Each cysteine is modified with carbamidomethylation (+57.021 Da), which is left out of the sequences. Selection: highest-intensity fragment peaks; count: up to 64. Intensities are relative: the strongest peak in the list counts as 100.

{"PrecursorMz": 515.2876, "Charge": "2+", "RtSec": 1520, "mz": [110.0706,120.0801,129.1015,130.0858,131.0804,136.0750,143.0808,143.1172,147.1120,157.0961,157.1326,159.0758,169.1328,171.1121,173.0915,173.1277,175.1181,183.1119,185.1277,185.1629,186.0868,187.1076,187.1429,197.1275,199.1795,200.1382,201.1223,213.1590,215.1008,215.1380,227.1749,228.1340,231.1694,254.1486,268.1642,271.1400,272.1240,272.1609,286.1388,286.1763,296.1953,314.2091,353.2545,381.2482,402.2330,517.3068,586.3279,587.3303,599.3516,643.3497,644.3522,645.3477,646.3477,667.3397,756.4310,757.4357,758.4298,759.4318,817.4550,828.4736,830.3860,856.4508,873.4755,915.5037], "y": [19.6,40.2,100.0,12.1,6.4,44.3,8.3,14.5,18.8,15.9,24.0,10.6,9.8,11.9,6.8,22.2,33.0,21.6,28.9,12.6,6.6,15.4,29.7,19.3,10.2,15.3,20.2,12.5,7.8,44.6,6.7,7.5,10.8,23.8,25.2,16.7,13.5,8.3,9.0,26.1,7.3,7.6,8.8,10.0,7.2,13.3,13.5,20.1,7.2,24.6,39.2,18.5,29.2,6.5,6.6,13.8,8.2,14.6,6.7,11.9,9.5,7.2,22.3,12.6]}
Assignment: GVNLEQTIR
Assignment confidence: very high, 99%
Mass error: -0.8 ppm
Explained intensity: 23%
Bond coverage: 5 of 8
Observed mass: 1028.561 Da
Cleavage: one end was not made by the enzyme
Stretches of unproven order: G1-V2, Q6-I8
Annotated peaks:
| m/z | ion |
|---|---|
| 175.1181 | y1 |
| 517.3068 | y4 |
| 646.3477 | y5 |
| 759.4318 | y6 |
| 873.4755 | y7 |
| 157.0961 | b2 |
| 271.1400 | b3 |
| 856.4508 | y7-NH3 |
| 129.1015 | a2 |

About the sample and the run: The protein sample was treated with trypsin for digestion. Tandem mass spectra were obtained on Orbitrap Exploris 480 by means of HCD fragmentation.